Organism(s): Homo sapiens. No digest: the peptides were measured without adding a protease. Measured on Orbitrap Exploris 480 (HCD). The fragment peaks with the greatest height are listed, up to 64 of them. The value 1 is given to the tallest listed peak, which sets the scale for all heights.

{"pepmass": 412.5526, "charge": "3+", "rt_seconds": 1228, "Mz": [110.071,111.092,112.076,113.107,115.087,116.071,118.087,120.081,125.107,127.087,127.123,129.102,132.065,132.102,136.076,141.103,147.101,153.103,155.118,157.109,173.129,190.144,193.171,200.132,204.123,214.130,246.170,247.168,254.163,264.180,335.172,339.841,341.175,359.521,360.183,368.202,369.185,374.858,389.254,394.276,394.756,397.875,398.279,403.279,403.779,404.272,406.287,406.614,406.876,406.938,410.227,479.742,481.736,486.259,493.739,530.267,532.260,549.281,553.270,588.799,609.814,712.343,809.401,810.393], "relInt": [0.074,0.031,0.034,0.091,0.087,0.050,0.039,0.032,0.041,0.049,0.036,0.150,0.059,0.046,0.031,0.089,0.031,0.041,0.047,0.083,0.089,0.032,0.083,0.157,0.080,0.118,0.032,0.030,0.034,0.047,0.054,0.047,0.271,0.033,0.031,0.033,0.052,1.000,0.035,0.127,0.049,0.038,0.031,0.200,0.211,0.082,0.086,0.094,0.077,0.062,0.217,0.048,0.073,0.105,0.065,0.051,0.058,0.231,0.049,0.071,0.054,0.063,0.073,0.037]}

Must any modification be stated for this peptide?
Yes, the peptide bears carbamidomethylation on C6.

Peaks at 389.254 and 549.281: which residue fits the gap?
Gap of 160.027 observed, consistent with residue mass 160.031 for cysteine (C) with carbamidomethylation.

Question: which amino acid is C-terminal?
The residue is leucine or isoleucine (L/I).

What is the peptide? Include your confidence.
RRNPYC[Carbamidomethyl]RTL (confidence 99%)

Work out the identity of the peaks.
mz,ion
132.102,y1
136.076,immonium Y
157.109,b2 2+
214.130,b3 2+
389.254,y3
406.876,prec-NH3 3+
410.227,b3-NH3
493.739,b7-NH3 2+
532.260,y4-NH3
549.281,y4
712.343,y5
809.401,y6

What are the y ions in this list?
y1, y3, y4, y5 and y6.